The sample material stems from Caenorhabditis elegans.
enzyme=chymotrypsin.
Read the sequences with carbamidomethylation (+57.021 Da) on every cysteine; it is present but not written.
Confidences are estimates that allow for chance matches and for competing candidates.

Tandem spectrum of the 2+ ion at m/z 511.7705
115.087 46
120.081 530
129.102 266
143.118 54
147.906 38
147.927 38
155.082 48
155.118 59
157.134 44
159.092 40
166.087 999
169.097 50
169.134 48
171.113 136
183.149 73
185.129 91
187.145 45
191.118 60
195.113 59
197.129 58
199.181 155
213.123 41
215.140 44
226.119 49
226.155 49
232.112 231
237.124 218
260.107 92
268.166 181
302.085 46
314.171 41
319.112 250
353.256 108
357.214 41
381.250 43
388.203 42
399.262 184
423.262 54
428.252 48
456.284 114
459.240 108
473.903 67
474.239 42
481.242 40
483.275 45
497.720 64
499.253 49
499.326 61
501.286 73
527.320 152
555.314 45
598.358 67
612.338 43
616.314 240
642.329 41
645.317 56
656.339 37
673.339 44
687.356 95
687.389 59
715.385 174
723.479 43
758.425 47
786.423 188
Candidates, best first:
1. CVKLDVAAF | near certain
Modified residues: only the fixed ones | Calculated monoisotopic mass: 1021.5267 Da | Explained intensity: 49% | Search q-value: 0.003 | Organism: Caenorhabditis elegans | Precursor neutral mass: 1021.526 Da | Stretches of unproven order: C1-V2
Assigned peaks: 120.081 F immonium; 143.118 int(VA-CO); 166.087 y1+; 171.113 int(VA); 232.112 a2+; 237.124 y2+; 260.107 b2+; 357.214 int(KLD); 388.203 b3+; 456.284 int(VKLD); 483.275 b4-H2O+; 501.286 b4+; 616.314 b5+; 687.389 a6+; 715.385 b6+; 758.425 a7+; 786.423 b7+